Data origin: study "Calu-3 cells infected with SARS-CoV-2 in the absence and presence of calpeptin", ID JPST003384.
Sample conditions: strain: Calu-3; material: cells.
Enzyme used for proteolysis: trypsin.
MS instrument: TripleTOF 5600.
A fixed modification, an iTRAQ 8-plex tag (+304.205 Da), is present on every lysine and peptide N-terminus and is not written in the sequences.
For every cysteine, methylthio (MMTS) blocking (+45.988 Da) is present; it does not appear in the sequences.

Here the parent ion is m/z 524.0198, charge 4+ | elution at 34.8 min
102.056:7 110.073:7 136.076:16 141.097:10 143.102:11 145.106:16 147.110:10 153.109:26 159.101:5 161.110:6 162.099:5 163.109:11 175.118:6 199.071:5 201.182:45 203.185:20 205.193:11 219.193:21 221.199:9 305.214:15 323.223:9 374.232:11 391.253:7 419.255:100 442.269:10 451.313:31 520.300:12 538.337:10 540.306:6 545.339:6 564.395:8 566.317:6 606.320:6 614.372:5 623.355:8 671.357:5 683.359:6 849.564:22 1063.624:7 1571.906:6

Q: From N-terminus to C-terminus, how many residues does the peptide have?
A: Number of residues: 12.

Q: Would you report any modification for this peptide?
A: Yes. Present: oxidation on M6.

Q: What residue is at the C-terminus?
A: The residue is lysine (K).

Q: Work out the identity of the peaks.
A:
mz,ion
419.255,b1
451.313,y1
538.337,a2
623.355,b3
564.395,y2
391.253,a1
606.320,b3-NH3
540.306,y6^2
566.317,b2

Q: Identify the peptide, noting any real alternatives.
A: NFGEDM[+15.9949]DDERLK
Conf.: fairly high